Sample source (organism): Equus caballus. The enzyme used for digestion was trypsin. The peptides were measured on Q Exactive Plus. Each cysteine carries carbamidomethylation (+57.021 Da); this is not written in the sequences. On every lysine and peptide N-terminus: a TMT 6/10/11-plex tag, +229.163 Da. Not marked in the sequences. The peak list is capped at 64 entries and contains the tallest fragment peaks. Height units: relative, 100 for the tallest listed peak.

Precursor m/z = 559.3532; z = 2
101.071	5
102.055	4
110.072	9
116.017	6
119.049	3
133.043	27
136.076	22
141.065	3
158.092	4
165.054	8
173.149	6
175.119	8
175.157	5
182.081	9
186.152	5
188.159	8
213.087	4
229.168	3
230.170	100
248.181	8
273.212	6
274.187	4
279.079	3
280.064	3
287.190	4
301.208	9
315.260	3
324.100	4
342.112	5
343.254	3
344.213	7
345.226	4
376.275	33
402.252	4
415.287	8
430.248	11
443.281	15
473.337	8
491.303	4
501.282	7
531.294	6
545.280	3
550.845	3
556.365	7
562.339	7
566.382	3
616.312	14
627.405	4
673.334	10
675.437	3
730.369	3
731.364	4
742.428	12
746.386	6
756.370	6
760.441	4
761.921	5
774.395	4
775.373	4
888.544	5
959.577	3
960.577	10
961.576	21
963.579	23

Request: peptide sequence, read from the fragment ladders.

The neutral mass is 1116.692 Da for the 2+ precursor at m/z 559.3532.

y-ion ladder, read starting at the C-terminus, from H2O plus a proton (19.018):
y1 376.275: +357.257 = K(+229.16)
y2 491.303: +115.028 = D
y3 562.339: +71.036 = A
Subtract the last y ion from the whole peptide (MH+): 555.36 = residues left unassigned

Series: b; read from: N-terminus; start: a proton (1.007):
b1 287.190: +286.183 = G with the terminal +229.16
b2 344.213: +57.023 = G
b3 443.281: +99.068 = V
b4 556.365: +113.084 = L/I
b5 627.405: +71.040 = A
b6 742.428: +115.023 = D
Spacing between the final b ion and MH+ minus water: 357.26 = K(+229.16)

Result: GGVIADK, 1116.691 Da (calculated). The mass differences alone cannot distinguish L from I.

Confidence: 0.98
Peak labels: 376.28 [y1], 491.30 [y2], 562.34 [y3], 287.19 [b1], 344.21 [b2], 443.28 [b3], 556.37 [b4], 627.41 [b5], 742.43 [b6], 415.29 [a3], 230.17 [intact tag]